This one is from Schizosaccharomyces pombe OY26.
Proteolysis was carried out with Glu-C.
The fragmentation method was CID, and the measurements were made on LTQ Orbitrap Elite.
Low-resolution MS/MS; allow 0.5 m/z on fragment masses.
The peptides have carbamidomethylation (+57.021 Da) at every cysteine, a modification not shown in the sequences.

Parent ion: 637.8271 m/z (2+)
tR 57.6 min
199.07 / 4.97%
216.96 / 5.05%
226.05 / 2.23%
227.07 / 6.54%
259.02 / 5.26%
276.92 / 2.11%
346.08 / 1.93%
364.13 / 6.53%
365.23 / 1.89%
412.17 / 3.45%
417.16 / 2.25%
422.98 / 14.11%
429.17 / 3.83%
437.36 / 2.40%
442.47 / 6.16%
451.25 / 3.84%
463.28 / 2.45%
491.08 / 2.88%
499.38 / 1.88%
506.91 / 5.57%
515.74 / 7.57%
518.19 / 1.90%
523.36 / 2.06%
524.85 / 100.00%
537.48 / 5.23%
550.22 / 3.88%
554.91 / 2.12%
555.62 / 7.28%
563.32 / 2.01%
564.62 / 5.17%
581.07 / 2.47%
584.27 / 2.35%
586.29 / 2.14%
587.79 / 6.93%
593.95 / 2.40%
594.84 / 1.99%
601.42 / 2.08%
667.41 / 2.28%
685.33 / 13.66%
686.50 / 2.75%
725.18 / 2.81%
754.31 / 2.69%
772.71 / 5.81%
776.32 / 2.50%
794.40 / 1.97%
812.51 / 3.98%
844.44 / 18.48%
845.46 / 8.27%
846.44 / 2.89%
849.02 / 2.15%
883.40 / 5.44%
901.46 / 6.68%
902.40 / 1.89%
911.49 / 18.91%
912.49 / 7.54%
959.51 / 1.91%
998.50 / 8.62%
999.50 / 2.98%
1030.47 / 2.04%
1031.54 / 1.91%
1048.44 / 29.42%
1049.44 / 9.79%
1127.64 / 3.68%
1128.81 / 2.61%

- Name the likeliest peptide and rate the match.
  1. LLPKADSSVSEE, probability 99%

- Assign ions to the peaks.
  199.07: a2
227.07: b2
259.02: y2-H2O
276.92: y2
346.08: y3-H2O
364.13: y3
365.23: y3 isotope
463.28: y4
523.36: b5
524.85: y10^2+
550.22: y5
794.40: b8-H2O
812.51: b8
911.49: b9
912.49: b9 isotope
998.50: b10
999.50: b10 isotope
1030.47: y10-H2O
1048.44: y10
1049.44: y10 isotope
1127.64: b11
1128.81: b11 isotope